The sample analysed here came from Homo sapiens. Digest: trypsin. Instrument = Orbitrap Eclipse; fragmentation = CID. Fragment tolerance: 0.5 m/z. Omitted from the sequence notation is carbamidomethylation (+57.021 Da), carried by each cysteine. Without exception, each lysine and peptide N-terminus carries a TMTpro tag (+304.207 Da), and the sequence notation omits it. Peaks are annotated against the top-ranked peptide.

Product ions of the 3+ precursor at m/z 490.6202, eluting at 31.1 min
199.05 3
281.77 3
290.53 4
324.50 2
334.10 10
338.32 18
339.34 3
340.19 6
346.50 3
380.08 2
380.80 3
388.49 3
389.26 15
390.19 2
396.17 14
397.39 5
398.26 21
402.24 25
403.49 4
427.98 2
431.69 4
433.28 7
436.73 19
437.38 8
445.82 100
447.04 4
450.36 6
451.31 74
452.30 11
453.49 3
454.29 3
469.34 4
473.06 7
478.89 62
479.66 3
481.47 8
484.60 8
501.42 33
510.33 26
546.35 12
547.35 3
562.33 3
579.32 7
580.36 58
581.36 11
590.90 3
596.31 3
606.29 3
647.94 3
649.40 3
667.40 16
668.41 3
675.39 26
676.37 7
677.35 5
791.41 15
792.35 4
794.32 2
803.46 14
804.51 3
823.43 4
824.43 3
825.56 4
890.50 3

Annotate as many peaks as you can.
b5^2 at 445.82; y1 at 451.31; y2 at 580.36; b6-H2O^2 at 501.42; b6^2 or y6-H2O^2 at 510.33; b3 at 675.39; b4^2 at 402.24; y4^2 at 398.26; b5-H2O^2 at 436.73; b3^2 at 338.32; y3 at 667.40; y4-H2O^2 at 389.26; b4 at 803.46; b2 at 546.35; y2 M+1 at 581.36; y1 M+1 at 452.30; y3^2 at 334.10; precursor-H2O^3 at 484.60; b3 M+1 at 676.37; b4 M+1 at 804.51; b2 M+1 at 547.35; y3 M+1 at 668.41; b5 at 890.50; y2-H2O at 562.33; y3-H2O at 649.40

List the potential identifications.
1. QLEQSEK - 99%

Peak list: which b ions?
b2, b3, b4 and b5.

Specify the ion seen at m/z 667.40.
m/z 667.40 is assigned as y3, that is, the last 3 residues (SEK), charge 1+.

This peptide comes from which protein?
Protein RUFY3 (RUFY3, Q7L099), residues 442 to 448.

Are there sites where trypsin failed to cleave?
Count: 0.